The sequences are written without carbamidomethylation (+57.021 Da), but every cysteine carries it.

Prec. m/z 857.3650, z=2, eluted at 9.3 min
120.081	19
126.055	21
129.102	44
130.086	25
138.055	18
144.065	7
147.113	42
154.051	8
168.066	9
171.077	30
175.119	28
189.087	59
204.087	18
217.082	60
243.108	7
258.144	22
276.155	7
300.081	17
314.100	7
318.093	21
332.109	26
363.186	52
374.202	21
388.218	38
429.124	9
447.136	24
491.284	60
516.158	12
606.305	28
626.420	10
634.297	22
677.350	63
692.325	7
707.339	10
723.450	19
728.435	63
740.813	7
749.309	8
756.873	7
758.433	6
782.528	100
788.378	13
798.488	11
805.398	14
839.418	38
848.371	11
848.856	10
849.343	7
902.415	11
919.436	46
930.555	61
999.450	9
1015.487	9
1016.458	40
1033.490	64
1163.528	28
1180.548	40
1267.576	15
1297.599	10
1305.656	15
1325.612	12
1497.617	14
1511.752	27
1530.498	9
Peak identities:
y9 1033.490
y6 677.350
b2 217.082
y4 491.284
a2 189.087
y3 363.186
y8 919.436
y1-H2O 129.102
y1 147.113
y10 1180.548
y9-NH3 1016.458
y10-NH3 1163.528
y5 606.305
b3 332.109
y1-NH3 130.086
b4 447.136
y11^2 634.297
y2-H2O 258.144
int DDS 318.093
immonium F 120.081
int DDS-H2O 300.081
y11 1267.576
y7 805.398
y13 1497.617
y7-NH3 788.378
b5-H2O 516.158
p-H2O^2 848.371
y8-NH3 902.415
p-NH3^2 848.856
y9-H2O 1015.487
b4-H2O 429.124
b3-H2O 314.100
int NQ 243.108
y2 276.155
y13-NH3^2 740.813
Top hit: SEDDSFNNQADKSEK
Posterior probability: 99%
Modified residues: none
Chemical formula: C68H104N20O32
Error: +1.7 ppm
Intensity explained: 60%
Bond coverage: 13 of 14
Protein: Anarchy 1 (uzip, A0A7M6UV19)
Location: 64-78
Organism: Apis mellifera
Residues the ladder does not order: S1-E2

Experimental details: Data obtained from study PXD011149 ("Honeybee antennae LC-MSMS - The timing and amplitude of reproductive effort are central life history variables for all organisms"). Sample species: Apis mellifera. The study asks why honey bees selected for royal jelly production raise far more queens, focusing on sensory differences in nurse bees. Antennal proteomes of nurse bees from unselected Italian bees and royal jelly bees (3 colonies each) were compared by label-free quantification. The digestion used trypsin. Tandem mass spectra were obtained on Q Exactive.